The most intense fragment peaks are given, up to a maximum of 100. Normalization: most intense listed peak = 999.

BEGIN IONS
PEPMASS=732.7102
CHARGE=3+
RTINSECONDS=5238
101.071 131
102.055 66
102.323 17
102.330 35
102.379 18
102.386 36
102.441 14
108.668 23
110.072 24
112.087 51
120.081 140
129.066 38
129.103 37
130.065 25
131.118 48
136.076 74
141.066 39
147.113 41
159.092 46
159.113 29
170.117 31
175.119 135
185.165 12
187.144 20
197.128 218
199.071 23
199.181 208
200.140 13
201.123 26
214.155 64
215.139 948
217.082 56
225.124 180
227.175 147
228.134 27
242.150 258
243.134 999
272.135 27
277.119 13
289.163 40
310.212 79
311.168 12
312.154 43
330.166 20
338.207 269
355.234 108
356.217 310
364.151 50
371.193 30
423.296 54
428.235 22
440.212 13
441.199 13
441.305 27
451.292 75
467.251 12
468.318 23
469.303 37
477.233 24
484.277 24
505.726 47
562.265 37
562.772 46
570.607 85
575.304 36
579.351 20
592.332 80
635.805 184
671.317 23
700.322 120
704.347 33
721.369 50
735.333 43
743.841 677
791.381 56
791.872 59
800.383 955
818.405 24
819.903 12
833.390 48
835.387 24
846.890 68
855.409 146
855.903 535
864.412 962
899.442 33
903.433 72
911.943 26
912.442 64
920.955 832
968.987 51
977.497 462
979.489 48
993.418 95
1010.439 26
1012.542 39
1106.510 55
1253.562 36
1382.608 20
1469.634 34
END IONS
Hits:
#1 ELLLQLSEFLC(+57.02)EEFRNR 99%
Modifications: carbamidomethylation on C11; Molecular formula: C97H154N26O30S; Monoisotopic mass: 2195.1045 Da; Matched intensity: 87%; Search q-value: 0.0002; Source protein: Carboxypeptidase N catalytic chain (Cpn1, Q9JJN5); Protein's organism: Mus musculus; Measured neutral mass: 2195.109 Da; Order not fixed by the main ion series: E1-L2, C11-E12, F14-R15
Ions assigned: 101.071 immonium Q; 102.055 a1; 112.087 immonium R-NH3; 120.081 immonium F; 175.119 y1; 199.071 int SE-H2O; 199.181 int LL-CO; 201.123 int LS; 214.155 int LQ-CO; 215.139 a2; 217.082 int SE; 225.124 b2-H2O; 227.175 int LL; 242.150 int LQ; 243.134 b2; 272.135 y2-NH3; 277.119 int EF; 289.163 y2; 312.154 int LSE-H2O; 330.166 int LSE; 338.207 b3-H2O; 355.234 int LLQ; 356.217 b3; 364.151 int SEF; 428.235 y3-NH3; 441.305 a4; 451.292 b4-H2O; 468.318 int LLLQ; 469.303 b4; 477.233 int LSEF; 505.726 y7++; 562.265 y8++; 562.772 y8++ M+1; 575.304 y4-NH3; 579.351 b5-H2O; 592.332 y4; 635.805 y9++; 700.322 y10++; 704.347 y5-NH3; 721.369 y5; 735.333 y11-NH3++; 743.841 y11++; 791.381 y12-H2O++; 791.872 y12-NH3++; 800.383 y12++; 833.390 y6-NH3; 855.409 y13-H2O++; 855.903 y13-NH3++; 864.412 y13++; 911.943 y14-H2O++; 912.442 y14-NH3++; 920.955 y14++; 968.987 y15-NH3++; 977.497 y15++; 993.418 y7-NH3; 1010.439 y7; 1106.510 y8-NH3; 1253.562 y9-NH3; 1382.608 y10-NH3; 1469.634 y11-NH3

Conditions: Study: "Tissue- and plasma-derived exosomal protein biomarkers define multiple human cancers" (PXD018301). Species in the dataset: Homo sapiens and Mus musculus. Sample details: strain: AsPC-1 (pancreatic cancer cell line); material: exosomes from cell culture supernatant; extract: sequential ultracentrifugation, tryptic digest. Proteolysis was carried out with trypsin. Ion dissociation was performed by HCD.